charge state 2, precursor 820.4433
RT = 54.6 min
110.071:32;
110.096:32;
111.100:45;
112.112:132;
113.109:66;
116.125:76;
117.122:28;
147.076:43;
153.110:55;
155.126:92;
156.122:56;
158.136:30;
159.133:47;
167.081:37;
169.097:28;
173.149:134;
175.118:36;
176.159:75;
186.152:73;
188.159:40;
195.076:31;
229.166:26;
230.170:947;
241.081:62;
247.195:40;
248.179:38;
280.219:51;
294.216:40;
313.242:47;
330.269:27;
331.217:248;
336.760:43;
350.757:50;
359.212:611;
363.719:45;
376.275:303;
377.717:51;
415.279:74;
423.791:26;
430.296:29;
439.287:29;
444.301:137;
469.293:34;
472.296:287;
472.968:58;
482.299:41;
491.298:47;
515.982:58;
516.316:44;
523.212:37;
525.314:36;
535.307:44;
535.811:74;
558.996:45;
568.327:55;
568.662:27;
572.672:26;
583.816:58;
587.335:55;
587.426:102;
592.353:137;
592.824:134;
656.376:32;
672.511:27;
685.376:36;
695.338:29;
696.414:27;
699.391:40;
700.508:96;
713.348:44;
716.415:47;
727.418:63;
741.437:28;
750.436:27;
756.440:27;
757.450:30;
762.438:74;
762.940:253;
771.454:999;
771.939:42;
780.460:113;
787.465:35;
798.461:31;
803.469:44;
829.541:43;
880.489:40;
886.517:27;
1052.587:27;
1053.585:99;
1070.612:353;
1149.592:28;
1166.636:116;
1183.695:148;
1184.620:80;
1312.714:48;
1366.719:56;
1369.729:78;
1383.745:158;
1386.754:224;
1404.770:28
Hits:
- (tmt)-ELPSAVS(ph)RDK(tmt) - 99%
Chemical formula: C62[13C]8H121N16[15N]2O24P; Precursor mass error: -1.7 ppm; Bonds covered: 6 of 9; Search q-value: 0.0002; Source protein: Dynamin-1-like protein (DNM1L, O00429); Protein's organism: Homo sapiens; Observed mass: 1638.872 Da
Labelled peaks:
376.28	y1
491.30	y2
359.21	b1
472.30	b2
656.38	b4
727.42	b5
1149.59	b8
1070.61	y8-H3PO4
535.81	y8-H3PO4++
1183.70	y9-H3PO4
592.35	y9-H3PO4++
1166.64	b9-H3PO4
583.82	b9-H3PO4++
331.22	a1
444.30	a2
771.45	parent-H3PO4++
230.17	intact tag

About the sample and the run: Sample from Homo sapiens. Enzyme: trypsin. MS used: Q Exactive.